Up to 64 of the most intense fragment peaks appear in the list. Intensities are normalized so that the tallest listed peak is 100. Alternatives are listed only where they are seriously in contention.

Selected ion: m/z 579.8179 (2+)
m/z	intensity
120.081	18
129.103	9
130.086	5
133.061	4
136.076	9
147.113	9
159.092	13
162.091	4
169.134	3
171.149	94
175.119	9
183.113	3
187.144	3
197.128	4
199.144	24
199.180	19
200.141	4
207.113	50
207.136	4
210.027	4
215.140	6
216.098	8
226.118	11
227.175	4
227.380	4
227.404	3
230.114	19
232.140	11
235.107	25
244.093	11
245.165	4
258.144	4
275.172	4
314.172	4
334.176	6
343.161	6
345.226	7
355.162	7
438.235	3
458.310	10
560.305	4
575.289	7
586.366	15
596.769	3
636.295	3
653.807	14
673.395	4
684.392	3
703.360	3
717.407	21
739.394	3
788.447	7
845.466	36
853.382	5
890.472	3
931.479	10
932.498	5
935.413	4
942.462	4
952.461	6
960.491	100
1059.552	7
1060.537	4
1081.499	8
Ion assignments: 175.119 = y(1)+ | 232.140 = y(2)+ | 345.226 = y(3)+ | 458.310 = y(4)+ | 586.366 = y(5)+ | 717.407 = y(6)+ | 788.447 = y(7)+ | 845.466 = y(8)+ | 960.491 = y(9)+ | 1059.552 = y(10)+ | 199.144 = b(2)+ | 314.172 = b(3)+ | 171.149 = a(2)+ | 199.180 = internal II-CO | 227.175 = internal II | 244.093 = internal DGA | 343.161 = internal VDGA
Peptide: VVDGAMQIIGR (99%)
Modifications: none
Formula: C49H87N15O15S
Theoretical neutral mass: 1157.6227 Da
Precursor error: -1.2 ppm
Matched intensity: 53%
Bonds covered: 10 of 10
From protein: Exopolyphosphatase (ppx, P0AFL8)
Location: 30-40

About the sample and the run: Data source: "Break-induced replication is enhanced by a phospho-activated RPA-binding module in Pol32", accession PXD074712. Species listed for the study: Escherichia coli and Saccharomyces cerevisiae. Sample conditions: material: recombinant Trx-Pol32 RBM (aa 248-264) fusion protein expressed in E. coli; treatment: in vitro kinase reaction with TAP-tagged Cdc7. Peptides were produced with trypsin as the protease. Note that the data were acquired on Orbitrap Exploris 480 with HCD fragmentation.